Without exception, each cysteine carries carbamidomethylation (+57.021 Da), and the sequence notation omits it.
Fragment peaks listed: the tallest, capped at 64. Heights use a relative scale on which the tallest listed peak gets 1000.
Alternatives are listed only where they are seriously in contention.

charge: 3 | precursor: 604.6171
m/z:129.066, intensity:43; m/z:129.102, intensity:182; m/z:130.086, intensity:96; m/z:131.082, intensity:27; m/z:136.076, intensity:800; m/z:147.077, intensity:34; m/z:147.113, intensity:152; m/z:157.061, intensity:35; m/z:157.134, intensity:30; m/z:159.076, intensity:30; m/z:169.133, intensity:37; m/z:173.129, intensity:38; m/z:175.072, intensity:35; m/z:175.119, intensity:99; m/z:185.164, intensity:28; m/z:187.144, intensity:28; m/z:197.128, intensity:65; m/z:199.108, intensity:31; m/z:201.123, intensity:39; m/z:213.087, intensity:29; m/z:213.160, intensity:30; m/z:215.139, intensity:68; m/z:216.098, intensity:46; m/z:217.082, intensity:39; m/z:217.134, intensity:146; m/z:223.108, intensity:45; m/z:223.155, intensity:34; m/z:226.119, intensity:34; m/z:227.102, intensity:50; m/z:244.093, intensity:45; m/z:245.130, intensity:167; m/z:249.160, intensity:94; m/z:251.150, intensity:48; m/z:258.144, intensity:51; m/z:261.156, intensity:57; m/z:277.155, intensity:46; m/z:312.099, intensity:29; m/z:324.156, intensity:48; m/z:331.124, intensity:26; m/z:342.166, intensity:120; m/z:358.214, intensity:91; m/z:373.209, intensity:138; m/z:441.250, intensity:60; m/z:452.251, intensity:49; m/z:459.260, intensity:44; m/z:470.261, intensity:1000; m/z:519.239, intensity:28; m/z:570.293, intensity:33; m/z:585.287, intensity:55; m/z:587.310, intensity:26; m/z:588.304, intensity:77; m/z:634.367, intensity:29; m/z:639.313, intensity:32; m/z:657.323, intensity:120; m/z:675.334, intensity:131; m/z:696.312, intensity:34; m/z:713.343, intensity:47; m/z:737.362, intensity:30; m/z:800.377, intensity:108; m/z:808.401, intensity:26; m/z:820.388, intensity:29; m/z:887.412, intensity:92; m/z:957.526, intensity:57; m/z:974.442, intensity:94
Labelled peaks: 147.113 = y(1) | 373.209 = y(3) | 470.261 = y(4) | 585.287 = y(5) | 713.343 = y(6) | 800.377 = y(7) | 887.412 = y(8) | 974.442 = y(9) | 245.130 = b(2) | 358.214 = b(3) | 459.260 = b(4) | 588.304 = b(5) | 675.334 = b(6) | 129.102 = y(1)-18 | 130.086 = y(1)-17 | 258.144 = y(2)-18 | 452.251 = y(4)-18 | 696.312 = y(6)-17 | 441.250 = b(4)-18 | 570.293 = b(5)-18 | 657.323 = b(6)-18 | 820.388 = b(7)-18 | 217.134 = a(2) | 147.077 = int. SS-28 | 157.061 = int. SS-18 | 175.072 = int. SS | 187.144 = int. LT-28 | 197.128 = int. LT-18 | 199.108 = int. PE-28 | 213.087 = int. DP | 215.139 = int. LT | 216.098 = int. SQ | 217.082 = int. ES | 227.102 = int. PE | 244.093 = int. QD | 324.156 = int. PPE | 331.124 = int. SQD | 136.076 = imm Y
Sequence: PFLTESYSSSQDPPEK
Certainty: 99%
Other contenders: none in contention
Precursor mass error: +1.8 ppm
Intensity explained: 79%
Source protein: Ubiquitin-like modifier-activating enzyme 1 (UBA1, P22314)
Neutral mass: 1810.829 Da
Order not fixed by the main ion series: P1-F2, P14-E15

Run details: The sample is from Homo sapiens. Recorded for this sample: material: cell line; strain: OVSAHO. MS/MS fragmentation: HCD.